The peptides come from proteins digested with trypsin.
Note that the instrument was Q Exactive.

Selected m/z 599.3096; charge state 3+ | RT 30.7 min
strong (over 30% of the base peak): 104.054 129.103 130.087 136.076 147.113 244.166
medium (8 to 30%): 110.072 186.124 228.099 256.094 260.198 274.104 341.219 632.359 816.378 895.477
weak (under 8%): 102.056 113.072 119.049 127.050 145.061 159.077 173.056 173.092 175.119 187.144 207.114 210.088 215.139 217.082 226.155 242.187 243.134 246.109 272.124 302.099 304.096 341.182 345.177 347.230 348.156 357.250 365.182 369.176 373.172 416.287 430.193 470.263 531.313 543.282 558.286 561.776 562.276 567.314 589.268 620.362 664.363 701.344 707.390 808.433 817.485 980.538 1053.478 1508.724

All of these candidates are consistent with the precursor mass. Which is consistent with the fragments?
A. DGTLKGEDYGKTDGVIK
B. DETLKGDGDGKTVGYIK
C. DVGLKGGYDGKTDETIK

Option A.

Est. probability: 0.99
Annotation: 147.113 [y1], 260.198 [y2], 416.287 [y4], 531.313 [y5], 632.359 [y6], 817.485 [y8], 980.538 [y9], 173.056 [b2], 274.104 [b3], 701.344 [b7], 816.378 [b8], 129.103 [y1-H2O], 130.087 [y1-NH3], 242.187 [y2-H2O], 256.094 [b3-H2O], 369.176 [b4-H2O], 145.061 [a2], 246.109 [a3], 272.124 [DGV internal], 302.099 [GED internal], 345.177 [KTD internal], 373.172 [TDGV internal], 430.193 [KGED internal], 102.056 [imm E], 136.076 [imm Y]